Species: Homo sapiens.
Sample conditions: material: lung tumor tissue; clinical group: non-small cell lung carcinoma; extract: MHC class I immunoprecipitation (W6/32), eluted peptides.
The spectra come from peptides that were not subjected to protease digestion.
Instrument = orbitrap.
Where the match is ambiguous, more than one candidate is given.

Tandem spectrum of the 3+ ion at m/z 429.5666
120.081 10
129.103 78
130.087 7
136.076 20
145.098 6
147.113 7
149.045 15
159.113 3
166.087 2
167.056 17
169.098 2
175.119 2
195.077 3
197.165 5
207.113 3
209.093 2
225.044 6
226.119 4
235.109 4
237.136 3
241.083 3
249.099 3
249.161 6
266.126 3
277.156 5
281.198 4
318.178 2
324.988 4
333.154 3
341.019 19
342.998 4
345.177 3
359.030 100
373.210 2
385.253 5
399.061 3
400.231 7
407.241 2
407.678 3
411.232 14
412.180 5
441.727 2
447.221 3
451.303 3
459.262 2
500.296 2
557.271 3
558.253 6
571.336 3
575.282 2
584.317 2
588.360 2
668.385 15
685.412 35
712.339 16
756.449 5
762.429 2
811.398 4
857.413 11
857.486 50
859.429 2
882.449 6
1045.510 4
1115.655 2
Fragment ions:
m/z 129.103: y1-H2O
m/z 130.087: y1-NH3
m/z 136.076: imm(Y)
m/z 147.113: y1
m/z 318.178: y3
m/z 441.727: y8²⁺
m/z 447.221: y4
m/z 459.262: b4-NH3
m/z 557.271: y5-H2O
m/z 558.253: y5-NH3
m/z 575.282: y5
m/z 712.339: y6
m/z 882.449: y8
m/z 1045.510: y9
Best hit: KLYAVHQEGNK
Match probability: 0.90
Not ruled out: none
Formula: C57H91N17O17; Calculated mass: 1285.6779 Da; Precursor mass error: +0.1 ppm; Intensity explained: 28%; Bonds covered: 7 of 10; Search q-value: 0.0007; Measured neutral mass: 1285.678 Da; Residues the ladder does not order: K1-L2, A4-V5, G9-N10